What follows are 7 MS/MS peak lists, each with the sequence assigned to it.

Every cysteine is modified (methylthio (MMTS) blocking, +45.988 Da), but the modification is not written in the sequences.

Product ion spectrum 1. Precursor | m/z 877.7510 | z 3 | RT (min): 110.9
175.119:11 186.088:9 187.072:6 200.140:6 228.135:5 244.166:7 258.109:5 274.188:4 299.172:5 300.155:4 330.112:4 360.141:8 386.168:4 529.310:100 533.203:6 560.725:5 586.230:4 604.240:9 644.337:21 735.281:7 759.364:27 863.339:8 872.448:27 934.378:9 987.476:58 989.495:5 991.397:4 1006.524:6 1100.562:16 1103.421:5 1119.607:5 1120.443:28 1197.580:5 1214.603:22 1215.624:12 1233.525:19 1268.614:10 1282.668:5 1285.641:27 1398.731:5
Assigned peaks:
175.119 → y1
186.088 → int GQ
187.072 → int EG
200.140 → int NL-CO
228.135 → int NL
258.109 → int AGE
274.188 → y2
299.172 → int IAN
300.155 → int GEL
330.112 → b3-H2O
386.168 → int EGQA
529.310 → y5
533.203 → b5
586.230 → b6-H2O
604.240 → b6
644.337 → y6
735.281 → b7
759.364 → y7
863.339 → b8
872.448 → y8
934.378 → b9
987.476 → y9
991.397 → b10
1100.562 → y10
1103.421 → b11-NH3
1120.443 → b11
1197.580 → y11-NH3
1214.603 → y11
1233.525 → b12
1268.614 → y12-NH3
1285.641 → y12
1398.731 → y13
Possible peptides:
- MSEGQAMQAGELIANLDLDDPSAVR [0.99]
Calculated mass: 2630.2316 Da; Matched intensity: 90%

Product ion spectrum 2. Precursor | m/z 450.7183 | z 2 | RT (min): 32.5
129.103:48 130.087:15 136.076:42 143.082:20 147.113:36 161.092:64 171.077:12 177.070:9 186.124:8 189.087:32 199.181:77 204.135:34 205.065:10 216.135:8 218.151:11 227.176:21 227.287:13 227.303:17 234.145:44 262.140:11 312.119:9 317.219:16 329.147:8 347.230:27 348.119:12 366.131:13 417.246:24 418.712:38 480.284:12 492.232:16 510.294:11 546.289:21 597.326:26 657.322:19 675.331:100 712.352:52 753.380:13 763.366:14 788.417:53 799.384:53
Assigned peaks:
129.103 → y1-H2O
130.087 → y1-NH3
136.076 → immonium Y
147.113 → y1
161.092 → a2
171.077 → b2-H2O
189.087 → b2
216.135 → y2-H2O
234.145 → y2
347.230 → y3
348.119 → int DSY-H2O
366.131 → int DSY
510.294 → y4
597.326 → y5
712.352 → y6
799.384 → y7
Possible peptides:
- TSDSYLSK [0.99]
Calculated mass: 899.4236 Da; Matched intensity: 46%

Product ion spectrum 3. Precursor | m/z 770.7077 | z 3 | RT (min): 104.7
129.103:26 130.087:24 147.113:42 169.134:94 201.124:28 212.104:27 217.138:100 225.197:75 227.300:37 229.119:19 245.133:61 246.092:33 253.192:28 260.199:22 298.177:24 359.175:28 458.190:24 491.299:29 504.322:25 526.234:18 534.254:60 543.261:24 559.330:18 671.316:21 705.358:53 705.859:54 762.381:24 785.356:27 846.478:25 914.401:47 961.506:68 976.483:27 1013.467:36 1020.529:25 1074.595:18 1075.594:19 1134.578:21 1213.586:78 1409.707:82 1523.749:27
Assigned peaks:
201.124 → int SL
212.104 → int NP
217.138 → a2
229.119 → int VE
245.133 → b2
246.092 → int MN
298.177 → int PSL
359.175 → b3
526.234 → b5-NH3
534.254 → y4
543.261 → b5
671.316 → y5
705.358 → y12(2+)
705.859 → y12(2+) M+1
762.381 → y13(2+)
785.356 → y6
914.401 → y7
976.483 → y17(2+)
1013.467 → y8
1213.586 → y10
1409.707 → y12
1523.749 → y13
Possible peptides:
- LMNPSLMNPVSLVENHPLCR [0.90]
Calculated mass: 2309.1153 Da; Matched intensity: 59%

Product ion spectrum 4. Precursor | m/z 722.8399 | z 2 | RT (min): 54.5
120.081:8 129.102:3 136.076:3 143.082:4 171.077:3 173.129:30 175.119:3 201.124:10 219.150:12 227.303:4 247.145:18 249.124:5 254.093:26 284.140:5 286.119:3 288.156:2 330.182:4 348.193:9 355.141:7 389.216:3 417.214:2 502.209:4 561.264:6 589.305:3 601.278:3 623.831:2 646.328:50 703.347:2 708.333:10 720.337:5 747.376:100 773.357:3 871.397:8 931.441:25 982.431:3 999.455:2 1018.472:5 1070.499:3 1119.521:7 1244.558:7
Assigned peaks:
120.081 → immonium F
129.102 → y1-H2O
136.076 → immonium Y
173.129 → a2
201.124 → b2
288.156 → b3
389.216 → y3
561.264 → y5
708.333 → y6
871.397 → y7
982.431 → y8-NH3
999.455 → y8
1070.499 → y9
1244.558 → y11
Possible peptides:
- SISSAQYFGDQNK [0.99]
Calculated mass: 1443.6630 Da; Matched intensity: 23%

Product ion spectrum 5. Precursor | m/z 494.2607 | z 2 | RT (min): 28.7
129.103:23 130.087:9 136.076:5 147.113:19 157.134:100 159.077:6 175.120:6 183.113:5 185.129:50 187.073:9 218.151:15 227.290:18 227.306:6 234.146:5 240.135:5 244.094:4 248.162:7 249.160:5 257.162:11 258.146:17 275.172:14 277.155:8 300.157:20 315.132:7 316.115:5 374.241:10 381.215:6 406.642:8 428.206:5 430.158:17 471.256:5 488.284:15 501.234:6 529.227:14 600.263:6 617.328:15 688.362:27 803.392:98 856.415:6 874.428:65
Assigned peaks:
129.103 → y1-H2O
130.087 → y1-NH3
147.113 → y1
157.134 → a2
159.077 → int AD-CO
185.129 → b2
187.073 → int AD
244.094 → int EN
257.162 → y2-H2O
258.146 → y2-NH3
275.172 → y2
300.157 → b3
315.132 → int AEN
316.115 → int DAE
374.241 → y3
430.158 → int DAEN
471.256 → y4-NH3
488.284 → y4
617.328 → y5
688.362 → y6
803.392 → y7
856.415 → y8-H2O
874.428 → y8
Possible peptides:
- LADAENVQK [0.99]
Calculated mass: 986.5033 Da; Matched intensity: 81%

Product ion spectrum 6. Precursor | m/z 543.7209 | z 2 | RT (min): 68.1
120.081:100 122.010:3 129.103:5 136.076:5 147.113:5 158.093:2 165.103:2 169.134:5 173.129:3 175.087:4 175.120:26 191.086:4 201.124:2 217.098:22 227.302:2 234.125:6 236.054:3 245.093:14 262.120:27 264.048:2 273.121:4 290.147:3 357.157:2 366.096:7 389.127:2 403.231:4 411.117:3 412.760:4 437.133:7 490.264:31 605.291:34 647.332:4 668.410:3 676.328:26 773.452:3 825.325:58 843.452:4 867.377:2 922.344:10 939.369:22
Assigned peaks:
120.081 → immonium F
158.093 → y1-NH3
173.129 → int SL-CO
175.120 → y1
201.124 → int SL
234.125 → a2
236.054 → int NC-CO
245.093 → b2-NH3
262.120 → b2
264.048 → int NC
273.121 → y2-NH3
290.147 → y2
403.231 → y3
411.117 → b3
490.264 → y4
605.291 → y5
676.328 → y6
825.325 → y7
922.344 → y8-NH3
939.369 → y8
Possible peptides:
- FNCADSLDR [0.99]
Calculated mass: 1085.4270 Da; Matched intensity: 80%

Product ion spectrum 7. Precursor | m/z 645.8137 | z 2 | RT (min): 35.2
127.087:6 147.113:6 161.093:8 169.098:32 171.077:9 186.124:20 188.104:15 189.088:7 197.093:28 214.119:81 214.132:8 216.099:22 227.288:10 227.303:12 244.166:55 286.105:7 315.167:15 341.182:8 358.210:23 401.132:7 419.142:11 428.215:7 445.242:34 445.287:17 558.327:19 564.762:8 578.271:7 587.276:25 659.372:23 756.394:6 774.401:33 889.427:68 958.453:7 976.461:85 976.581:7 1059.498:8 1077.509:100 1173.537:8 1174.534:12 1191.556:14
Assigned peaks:
147.113 → y1
161.093 → int TS-CO
171.077 → int TS-H2O
186.124 → a2
188.104 → int NT-CO
189.088 → int TS
197.093 → b2-NH3
214.119 → b2
216.099 → int NT
244.166 → y2
315.167 → b3
341.182 → y3-NH3
358.210 → y3
419.142 → int TSDD
428.215 → y4-NH3
445.242 → y4
558.327 → y5
587.276 → y11-H2O(2+)
659.372 → y6
756.394 → y7-H2O
774.401 → y7
889.427 → y8
958.453 → y9-H2O
976.461 → y9
1059.498 → y10-H2O
1077.509 → y10
1173.537 → y11-H2O
1174.534 → y11-NH3
1191.556 → y11
Possible peptides:
- VNTSDDTLSNPK [0.99]
Calculated mass: 1289.6099 Da; Matched intensity: 86%

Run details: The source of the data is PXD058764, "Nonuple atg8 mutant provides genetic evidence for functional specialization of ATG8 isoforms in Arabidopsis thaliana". The sample was sourced from Arabidopsis thaliana. The sample: strain: Col-0; material: seedlings, 7-day-old; extract: streptavidin pull-down of biotinylated proteins, on-bead trypsin digest. Proteolysis was carried out with trypsin. Recorded with HCD fragmentation (instrument: Orbitrap Exploris 480).